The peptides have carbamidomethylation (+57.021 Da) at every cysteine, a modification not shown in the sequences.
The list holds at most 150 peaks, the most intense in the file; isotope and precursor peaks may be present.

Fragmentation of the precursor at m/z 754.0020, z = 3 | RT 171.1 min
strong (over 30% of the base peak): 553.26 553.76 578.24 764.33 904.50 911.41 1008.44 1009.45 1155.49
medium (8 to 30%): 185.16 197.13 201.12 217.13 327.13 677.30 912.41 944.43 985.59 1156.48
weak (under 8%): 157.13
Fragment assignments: y5 (578.24), y6 +V (677.30), y7 +S (764.33), y8 +F (911.41), y10^2 +PP (553.26), b8 (1008.44), b9 +F (1155.49), b8-CH4SO (944.43), y10^2 M+1 (553.76), y8 M+1 (912.41), b8 M+1 (1009.45)
Rank 1: DAFM[Oxidation]LHYNFPPFSVGECGR
Certainty: very likely, 90%
Elemental formula: C102H142N26O29S2
Backbone bonds with an ion: 6 of 18
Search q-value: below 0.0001
From protein: Polyribonucleotide nucleotidyltransferase (pnp, Q9HV59)
Taxon: Pseudomonas aeruginosa

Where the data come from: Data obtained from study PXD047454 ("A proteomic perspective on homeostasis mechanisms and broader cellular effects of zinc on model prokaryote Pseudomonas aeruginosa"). Biological source: Pseudomonas aeruginosa PAO1. Experimental condition: material: cells; medium: M9 minimal medium; time: 16 h (mid-log phase). Digestion was done with trypsin. Spectra from Q Exactive.